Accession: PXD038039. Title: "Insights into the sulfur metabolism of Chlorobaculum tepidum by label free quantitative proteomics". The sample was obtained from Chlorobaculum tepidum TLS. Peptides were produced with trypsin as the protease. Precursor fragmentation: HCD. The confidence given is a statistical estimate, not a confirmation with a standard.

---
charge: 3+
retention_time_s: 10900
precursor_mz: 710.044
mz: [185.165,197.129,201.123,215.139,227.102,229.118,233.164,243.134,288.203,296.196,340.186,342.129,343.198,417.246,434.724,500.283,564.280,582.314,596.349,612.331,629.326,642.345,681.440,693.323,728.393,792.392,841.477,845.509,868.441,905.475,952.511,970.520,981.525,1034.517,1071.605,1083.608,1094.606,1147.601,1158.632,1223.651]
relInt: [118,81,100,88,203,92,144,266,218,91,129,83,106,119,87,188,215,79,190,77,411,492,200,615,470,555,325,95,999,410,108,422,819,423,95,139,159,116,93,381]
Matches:
1. KVDIADPELLELVEM[+15.9949]ELR | almost certain
PTMs: oxidation on M15
Calculated monoisotopic mass: 2127.1133 Da
Matched intensity: 88%
Cleavages seen: 11 of 17
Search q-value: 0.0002
Protein: Elongation factor Tu (tuf, Q8KAH0)
Protein positions: 137-154
Organism: Chlorobaculum tepidum
Order taken from the database: K1-D3, I4-D6, P7-E8, L17-R18
Annotation:
288.20	y2
417.25	y3
564.28	y4
693.32	y5
792.39	y6
905.48	y7
1034.52	y8
1147.60	y9
343.20	b3
642.35	b6
868.44	b8
434.72	b8++
981.53	b9
1094.61	b10
1223.65	b11
612.33	b11++
500.28	y4-CH4SO
629.33	y5-CH4SO
728.39	y6-CH4SO
841.48	y7-CH4SO
970.52	y8-CH4SO
1083.61	y9-CH4SO
201.12	int. DI-CO
215.14	int. EL-CO
227.10	int. PE
229.12	int. DI
243.13	int. EL
340.19	int. PEL
342.13	int. DPE
582.31	int. PELLE